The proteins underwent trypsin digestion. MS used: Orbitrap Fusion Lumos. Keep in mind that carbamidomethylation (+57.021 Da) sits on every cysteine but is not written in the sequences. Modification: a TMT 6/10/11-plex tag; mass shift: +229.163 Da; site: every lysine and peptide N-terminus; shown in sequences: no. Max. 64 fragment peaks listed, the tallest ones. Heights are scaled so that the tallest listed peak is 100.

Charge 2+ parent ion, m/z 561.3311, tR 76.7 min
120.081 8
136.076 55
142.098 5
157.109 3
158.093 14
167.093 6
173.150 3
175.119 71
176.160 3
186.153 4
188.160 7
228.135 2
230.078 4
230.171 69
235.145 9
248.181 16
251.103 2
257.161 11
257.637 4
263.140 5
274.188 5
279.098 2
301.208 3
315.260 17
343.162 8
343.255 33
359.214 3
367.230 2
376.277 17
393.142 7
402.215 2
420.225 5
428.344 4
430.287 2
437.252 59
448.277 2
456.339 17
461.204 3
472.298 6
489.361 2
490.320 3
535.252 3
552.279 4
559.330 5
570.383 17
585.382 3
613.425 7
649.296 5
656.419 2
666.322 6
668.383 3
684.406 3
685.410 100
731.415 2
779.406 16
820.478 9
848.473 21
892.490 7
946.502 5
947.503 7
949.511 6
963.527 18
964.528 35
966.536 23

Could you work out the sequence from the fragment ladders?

Precursor m/z = 561.3311, charge = 2+, neutral mass = 1120.648 Da.

Reading the y ions from the C-terminus, with water plus a proton (19.018) as the start:
y1 175.119: +156.101 = R
y2 274.188: +99.069 = V
y3 437.252: +163.064 = Y
y4 552.279: +115.027 = D
y5 666.322: +114.043 = N
y6 779.406: +113.084 = L/I
Remaining mass between the last y ion and MH+: 342.25 = L/I with the terminal +229.16

Series: b; read from: N-terminus; start: a proton (1.007):
b1 343.255: +342.248 = L/I with the terminal +229.16
b2 456.339: +113.084 = L/I
b3 570.383: +114.044 = N
b4 685.410: +115.027 = D
b5 848.473: +163.063 = Y
Gap from the last b ion to MH+ - H2O: 255.17 = a mass that would fit R + V

Spectrum assigned to LINDYVR (calc. 1120.644 Da). Caveat: nothing in these steps tells L from I.

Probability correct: 99%
Labelled peaks:
175.119 → y1
274.188 → y2
437.252 → y3
552.279 → y4
666.322 → y5
779.406 → y6
343.255 → b1
456.339 → b2
570.383 → b3
685.410 → b4
848.473 → b5
157.109 → y1-H2O
158.093 → y1-NH3
257.161 → y2-NH3
420.225 → y3-NH3
535.252 → y4-NH3
649.296 → y5-NH3
668.383 → b4-NH3
315.260 → a1
428.344 → a2
820.478 → a5
228.135 → internal-IN
230.078 → internal-ND
235.145 → internal-YV-CO
251.103 → internal-DY-CO
263.140 → internal-YV
279.098 → internal-DY
343.162 → internal-IND
393.142 → internal-NDY
136.076 → immonium Y
230.171 → cleaved tag